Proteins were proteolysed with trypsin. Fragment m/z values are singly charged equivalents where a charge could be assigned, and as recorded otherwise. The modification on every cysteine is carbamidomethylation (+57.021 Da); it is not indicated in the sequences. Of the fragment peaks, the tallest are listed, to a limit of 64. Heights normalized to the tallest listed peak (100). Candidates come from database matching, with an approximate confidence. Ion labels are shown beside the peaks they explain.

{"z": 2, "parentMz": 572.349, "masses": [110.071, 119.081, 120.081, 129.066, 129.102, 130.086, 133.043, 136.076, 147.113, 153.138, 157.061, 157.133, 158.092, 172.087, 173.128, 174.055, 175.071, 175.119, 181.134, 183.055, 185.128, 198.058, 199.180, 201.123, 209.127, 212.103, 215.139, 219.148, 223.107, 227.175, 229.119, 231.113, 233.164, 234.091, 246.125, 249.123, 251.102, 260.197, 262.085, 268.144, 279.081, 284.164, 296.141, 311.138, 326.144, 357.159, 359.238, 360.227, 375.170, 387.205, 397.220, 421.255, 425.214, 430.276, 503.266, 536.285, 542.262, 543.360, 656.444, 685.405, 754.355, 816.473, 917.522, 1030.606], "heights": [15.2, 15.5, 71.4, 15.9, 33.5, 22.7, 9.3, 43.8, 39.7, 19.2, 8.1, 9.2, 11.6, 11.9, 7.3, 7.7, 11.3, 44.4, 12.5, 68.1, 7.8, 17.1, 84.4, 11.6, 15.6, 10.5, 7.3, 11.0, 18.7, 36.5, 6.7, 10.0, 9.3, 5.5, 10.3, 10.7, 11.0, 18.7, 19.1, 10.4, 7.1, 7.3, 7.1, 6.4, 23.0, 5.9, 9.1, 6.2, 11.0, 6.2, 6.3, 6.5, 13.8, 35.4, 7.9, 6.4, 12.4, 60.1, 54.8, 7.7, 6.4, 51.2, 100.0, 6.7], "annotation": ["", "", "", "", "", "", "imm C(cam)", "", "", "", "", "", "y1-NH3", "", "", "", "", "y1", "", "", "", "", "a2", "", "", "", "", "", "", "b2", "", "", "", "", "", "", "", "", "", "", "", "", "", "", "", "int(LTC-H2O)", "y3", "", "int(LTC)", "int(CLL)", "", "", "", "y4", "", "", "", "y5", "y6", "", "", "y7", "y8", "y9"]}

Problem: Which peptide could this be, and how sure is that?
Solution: LLTCLLAALR (confident)

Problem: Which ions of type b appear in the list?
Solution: b2.

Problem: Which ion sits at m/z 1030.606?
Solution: That peak, m/z 1030.606, is y9: the last 9 residues (LTCLLAALR), charge 1+.